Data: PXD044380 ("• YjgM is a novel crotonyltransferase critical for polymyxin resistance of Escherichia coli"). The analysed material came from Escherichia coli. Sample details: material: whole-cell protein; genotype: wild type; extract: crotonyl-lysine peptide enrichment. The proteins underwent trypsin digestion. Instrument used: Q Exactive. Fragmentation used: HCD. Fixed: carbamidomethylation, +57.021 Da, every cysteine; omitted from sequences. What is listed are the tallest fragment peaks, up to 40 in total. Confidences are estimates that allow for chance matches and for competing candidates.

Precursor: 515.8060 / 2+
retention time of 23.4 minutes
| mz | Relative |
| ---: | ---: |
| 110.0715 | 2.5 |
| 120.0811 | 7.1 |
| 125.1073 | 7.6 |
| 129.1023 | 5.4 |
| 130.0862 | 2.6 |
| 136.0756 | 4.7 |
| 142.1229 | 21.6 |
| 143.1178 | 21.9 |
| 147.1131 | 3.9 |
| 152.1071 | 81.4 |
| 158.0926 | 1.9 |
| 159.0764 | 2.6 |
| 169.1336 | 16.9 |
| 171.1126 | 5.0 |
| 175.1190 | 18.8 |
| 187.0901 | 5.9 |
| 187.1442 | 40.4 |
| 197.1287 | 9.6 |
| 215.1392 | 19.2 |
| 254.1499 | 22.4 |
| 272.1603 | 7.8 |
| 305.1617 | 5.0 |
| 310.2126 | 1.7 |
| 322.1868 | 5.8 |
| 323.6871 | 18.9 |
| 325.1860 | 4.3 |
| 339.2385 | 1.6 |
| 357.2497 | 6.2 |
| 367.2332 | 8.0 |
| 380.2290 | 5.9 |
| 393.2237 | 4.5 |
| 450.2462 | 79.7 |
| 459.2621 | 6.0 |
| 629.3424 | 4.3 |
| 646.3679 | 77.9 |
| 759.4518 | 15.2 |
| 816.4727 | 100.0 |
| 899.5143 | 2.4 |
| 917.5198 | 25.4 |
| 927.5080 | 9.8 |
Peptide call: LTGIK(cr)GAFR - firm
Formula: C48H79N13O12
Precursor mass error: +0.3 ppm
Explained intensity: 75%
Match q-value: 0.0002
Protein: Tol-Pal system protein TolB (tolB, P0A857)
Protein positions: 156-164
Neutral mass: 1029.597 Da
Order not shown by the fragments: none
Ion assignments: imm F = 120.0811; internal GI-CO = 143.1178; y(1)-NH3+ = 158.0926; internal TG = 159.0764; internal GI = 171.1126; y(1)+ = 175.1190; a(2)+ = 187.1442; b(2)-H2O+ = 197.1287; b(2)+ = 215.1392; b(3)-H2O+ = 254.1499; b(3)+ = 272.1603; y(2)-NH3+ = 305.1617; internal IK(cr) = 310.2126; y(2)+ = 322.1868; y(5)++ = 323.6871; internal K(cr)GA = 325.1860; b(4)-H2O+ = 367.2332; y(6)++ = 380.2290; y(3)+ = 393.2237; y(4)+ = 450.2462; y(8)++ = 459.2621; y(5)-NH3+ = 629.3424; y(5)+ = 646.3679; y(6)+ = 759.4518; y(7)+ = 816.4727; y(8)-H2O+ = 899.5143; y(8)+ = 917.5198